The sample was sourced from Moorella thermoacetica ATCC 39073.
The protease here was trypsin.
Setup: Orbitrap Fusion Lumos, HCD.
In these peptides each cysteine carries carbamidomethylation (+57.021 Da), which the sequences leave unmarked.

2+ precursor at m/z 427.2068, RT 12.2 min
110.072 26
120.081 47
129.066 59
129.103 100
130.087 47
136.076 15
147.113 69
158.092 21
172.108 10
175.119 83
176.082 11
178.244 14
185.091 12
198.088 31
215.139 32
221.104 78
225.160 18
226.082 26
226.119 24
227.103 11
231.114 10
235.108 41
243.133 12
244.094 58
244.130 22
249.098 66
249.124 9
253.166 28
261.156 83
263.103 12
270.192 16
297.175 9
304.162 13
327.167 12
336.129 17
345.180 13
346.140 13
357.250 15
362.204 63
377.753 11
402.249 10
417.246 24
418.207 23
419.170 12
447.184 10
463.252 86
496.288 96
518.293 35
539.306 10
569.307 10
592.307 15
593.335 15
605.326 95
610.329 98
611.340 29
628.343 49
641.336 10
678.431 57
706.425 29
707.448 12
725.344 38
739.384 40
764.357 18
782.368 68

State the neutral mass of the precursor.
Applying (m/z − 1.00728) × 2 yields 852.399 Da.

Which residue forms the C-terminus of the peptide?
Lysine, written K.

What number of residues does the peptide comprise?
8 residues in total.

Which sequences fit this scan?
AGDFTTNK - confident

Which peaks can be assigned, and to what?
147.113 = y1+ +K; 261.156 = y2+ +N; 362.204 = y3+ +T; 463.252 = y4+ +T; 725.344 = y6+ +DF; 782.368 = y7+ +G; 129.066 = b2+ +AG; 244.094 = b3+ +D; 129.103 = y1-H2O+; 130.087 = y1-NH3+; 244.130 = y2-NH3+; 345.180 = y3-NH3+; 592.307 = y5-H2O+; 764.357 = y7-H2O+; 226.082 = b3-H2O+; 120.081 = imm F

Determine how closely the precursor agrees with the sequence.
+1.5 ppm, based on a calculated m/z of 427.2061.

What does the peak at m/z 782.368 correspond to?
What appears at m/z 782.368 is y7+, namely the last 7 residues (GDFTTNK), charge 1+.

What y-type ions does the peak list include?
y1, y2, y3, y4, y6 and y7.